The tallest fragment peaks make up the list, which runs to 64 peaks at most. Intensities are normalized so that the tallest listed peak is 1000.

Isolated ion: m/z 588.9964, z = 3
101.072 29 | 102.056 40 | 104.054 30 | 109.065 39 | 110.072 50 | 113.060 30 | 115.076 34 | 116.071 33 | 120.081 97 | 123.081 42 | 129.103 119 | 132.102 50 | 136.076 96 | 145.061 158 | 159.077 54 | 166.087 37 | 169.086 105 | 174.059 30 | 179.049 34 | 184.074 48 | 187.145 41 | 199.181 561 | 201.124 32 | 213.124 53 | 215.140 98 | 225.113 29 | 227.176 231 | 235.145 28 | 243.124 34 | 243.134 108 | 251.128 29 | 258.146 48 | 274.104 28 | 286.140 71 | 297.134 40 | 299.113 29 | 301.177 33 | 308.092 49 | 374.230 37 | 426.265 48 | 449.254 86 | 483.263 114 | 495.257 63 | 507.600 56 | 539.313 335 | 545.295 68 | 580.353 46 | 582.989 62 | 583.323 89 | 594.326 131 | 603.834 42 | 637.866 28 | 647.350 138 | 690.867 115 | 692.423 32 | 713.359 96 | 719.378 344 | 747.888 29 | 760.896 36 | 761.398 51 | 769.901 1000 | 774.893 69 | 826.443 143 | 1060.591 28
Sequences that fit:
* ILTGSSEPEAAPAPRRL | 0.99
Calculated mass: 1763.9530 Da
Error: +8.1 ppm
Cleavages seen: 9 of 16
Protein's organism: Mus musculus
Observed mass: 1763.967 Da
Interpreted peaks:
101.072 29 = n/a | 102.056 40 = immonium E | 104.054 30 = n/a | 109.065 39 = n/a | 110.072 50 = n/a | 113.060 30 = n/a | 115.076 34 = n/a | 116.071 33 = n/a | 120.081 97 = n/a | 123.081 42 = n/a | 129.103 119 = n/a | 132.102 50 = y1 | 136.076 96 = n/a | 145.061 158 = internal-GS | 159.077 54 = internal-TG | 166.087 37 = n/a | 169.086 105 = n/a | 174.059 30 = n/a | 179.049 34 = n/a | 184.074 48 = n/a | 187.145 41 = internal-LT-28 | 199.181 561 = a2 | 201.124 32 = n/a | 213.124 53 = n/a | 215.140 98 = internal-LT | 225.113 29 = n/a | 227.176 231 = b2 | 235.145 28 = n/a | 243.124 34 = n/a | 243.134 108 = n/a | 251.128 29 = n/a | 258.146 48 = n/a | 274.104 28 = n/a | 286.140 71 = n/a | 297.134 40 = n/a | 299.113 29 = n/a | 301.177 33 = n/a | 308.092 49 = n/a | 374.230 37 = n/a | 426.265 48 = y8^2 | 449.254 86 = n/a | 483.263 114 = n/a | 495.257 63 = n/a | 507.600 56 = n/a | 539.313 335 = y10^2 | 545.295 68 = n/a | 580.353 46 = n/a | 582.989 62 = precursor-18^3 | 583.323 89 = precursor-17^3 | 594.326 131 = n/a | 603.834 42 = y11^2 | 637.866 28 = n/a | 647.350 138 = y12^2 | 690.867 115 = y13^2 | 692.423 32 = y6-17 | 713.359 96 = n/a | 719.378 344 = y14^2 | 747.888 29 = n/a | 760.896 36 = y15-18^2 | 761.398 51 = y15-18^2 isotope | 769.901 1000 = y15^2 | 774.893 69 = n/a | 826.443 143 = y16^2 | 1060.591 28 = y10-17

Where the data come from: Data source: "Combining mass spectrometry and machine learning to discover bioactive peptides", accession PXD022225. Origin (species): Mus musculus. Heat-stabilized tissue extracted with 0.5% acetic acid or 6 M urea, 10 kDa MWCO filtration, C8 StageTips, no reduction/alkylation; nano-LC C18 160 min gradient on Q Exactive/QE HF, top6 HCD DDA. The sample: material: brain; strain: C57BL/KS; genotype: Lepr db/+; health: lean control; time: age 15 weeks. There was no protease digestion in this experiment. MS2 fragmentation method: HCD.